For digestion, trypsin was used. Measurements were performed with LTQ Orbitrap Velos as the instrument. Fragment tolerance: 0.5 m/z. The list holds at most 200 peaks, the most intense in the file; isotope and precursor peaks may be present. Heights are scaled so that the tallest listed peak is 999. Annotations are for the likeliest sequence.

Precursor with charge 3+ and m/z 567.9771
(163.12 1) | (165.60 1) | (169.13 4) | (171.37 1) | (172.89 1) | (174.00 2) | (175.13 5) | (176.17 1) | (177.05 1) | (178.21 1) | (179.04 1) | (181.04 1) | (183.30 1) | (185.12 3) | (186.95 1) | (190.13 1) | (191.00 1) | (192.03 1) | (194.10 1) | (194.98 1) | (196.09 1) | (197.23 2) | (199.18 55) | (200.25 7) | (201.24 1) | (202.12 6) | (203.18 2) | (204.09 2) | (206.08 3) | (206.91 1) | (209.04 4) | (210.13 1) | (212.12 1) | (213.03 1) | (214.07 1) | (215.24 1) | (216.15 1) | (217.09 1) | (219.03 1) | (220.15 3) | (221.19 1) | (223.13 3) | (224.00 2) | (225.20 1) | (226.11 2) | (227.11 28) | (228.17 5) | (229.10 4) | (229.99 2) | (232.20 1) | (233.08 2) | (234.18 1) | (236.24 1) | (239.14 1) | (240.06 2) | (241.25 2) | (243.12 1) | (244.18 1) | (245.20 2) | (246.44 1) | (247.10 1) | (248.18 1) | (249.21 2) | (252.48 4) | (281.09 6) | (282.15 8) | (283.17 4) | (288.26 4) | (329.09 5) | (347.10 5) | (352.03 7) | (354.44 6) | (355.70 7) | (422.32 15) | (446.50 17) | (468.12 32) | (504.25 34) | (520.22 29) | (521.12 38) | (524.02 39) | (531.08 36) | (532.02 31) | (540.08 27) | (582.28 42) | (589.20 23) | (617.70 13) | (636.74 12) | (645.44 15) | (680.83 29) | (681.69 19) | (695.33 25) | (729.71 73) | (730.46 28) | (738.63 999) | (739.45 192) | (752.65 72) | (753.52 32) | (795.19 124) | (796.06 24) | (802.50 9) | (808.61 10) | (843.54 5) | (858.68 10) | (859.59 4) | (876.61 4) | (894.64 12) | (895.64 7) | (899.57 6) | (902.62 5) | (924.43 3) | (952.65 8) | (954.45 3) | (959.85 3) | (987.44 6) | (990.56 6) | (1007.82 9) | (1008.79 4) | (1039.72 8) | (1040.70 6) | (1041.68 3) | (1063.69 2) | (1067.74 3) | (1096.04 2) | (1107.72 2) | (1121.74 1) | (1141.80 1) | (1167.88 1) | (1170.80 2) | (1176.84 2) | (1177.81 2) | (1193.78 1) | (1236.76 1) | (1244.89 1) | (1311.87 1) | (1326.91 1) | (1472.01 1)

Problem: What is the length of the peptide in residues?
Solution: A total of 16 residues.

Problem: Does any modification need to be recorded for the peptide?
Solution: No.

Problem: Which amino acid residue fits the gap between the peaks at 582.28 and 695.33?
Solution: Gap of 113.05 observed, consistent with residue mass 113.08 for leucine or isoleucine (L/I).

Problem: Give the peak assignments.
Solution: 468.12 is y4; 582.28 is y5 +N; 695.33 is y6 +L; 520.22 is y10(2+); 589.20 is y11(2+) +H; 680.83 is y13(2+) +AI; 738.63 is y14(2+) +D; 795.19 is y15(2+) +I; 227.11 is b2 +II; 504.25 is b10(2+)

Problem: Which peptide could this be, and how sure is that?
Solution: IIDAIHSGSLLNASYK (confidence 99%)

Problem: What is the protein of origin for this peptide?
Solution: phosphoenolpyruvate carboxykinase (ATP) (POPTR_002G107700, B9GN56, Populus trichocarpa), residues 578 to 593; it is shared, with other genes numbering 2.

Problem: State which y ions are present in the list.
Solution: y4, y5, y6, y10, y11, y13, y14 and y15.